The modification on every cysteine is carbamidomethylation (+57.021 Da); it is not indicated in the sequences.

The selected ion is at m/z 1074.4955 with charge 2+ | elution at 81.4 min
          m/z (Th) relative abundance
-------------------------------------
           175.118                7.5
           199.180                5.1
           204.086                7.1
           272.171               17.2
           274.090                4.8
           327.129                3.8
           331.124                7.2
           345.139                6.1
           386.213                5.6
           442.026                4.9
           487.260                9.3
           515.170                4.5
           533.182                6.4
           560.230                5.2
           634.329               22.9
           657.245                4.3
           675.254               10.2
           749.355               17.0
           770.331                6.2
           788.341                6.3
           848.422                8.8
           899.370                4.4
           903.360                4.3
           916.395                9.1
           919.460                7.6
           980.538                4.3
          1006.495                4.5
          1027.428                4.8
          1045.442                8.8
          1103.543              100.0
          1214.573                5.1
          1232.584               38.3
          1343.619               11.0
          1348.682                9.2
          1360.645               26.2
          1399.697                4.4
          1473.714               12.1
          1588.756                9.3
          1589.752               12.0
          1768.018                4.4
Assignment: AASDSQDLQEPSAVDFTNPR [0.99]
Chemical formula: C89H138N26O36; Error: -0.1 ppm; Share of listed intensity explained: 87%; Backbone bonds with an ion: 15 of 19; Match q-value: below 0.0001; Source protein: Interleukin 16 (IL16, A0A671TQB0); Protein positions: 1291-1310; Order not shown by the fragments: A1-D4, S5-Q6
Ions assigned: {"y_1": 175.118, "y_2": 272.171, "b_4-H2O": 327.129, "DSQ internal": 331.124, "b_4": 345.139, "y_3": 386.213, "y_4": 487.260, "b_6": 560.230, "y_5": 634.329, "b_7-H2O": 657.245, "b_7": 675.254, "y_6": 749.355, "b_8-H2O": 770.331, "b_8": 788.341, "y_7": 848.422, "b_9-NH3": 899.370, "b_9": 916.395, "y_8": 919.460, "y_9": 1006.495, "b_10-H2O": 1027.428, "b_10": 1045.442, "y_10": 1103.543, "y_11-H2O": 1214.573, "y_11": 1232.584, "y_12-NH3": 1343.619, "y_12": 1360.645, "y_13": 1473.714, "y_14": 1588.756, "y_14 M+1": 1589.752}

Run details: organism=Sparus aurata. Sample details: material: skin mucus; treatment: hypoxia. Protein cleavage by trypsin. MS instrument: Q Exactive.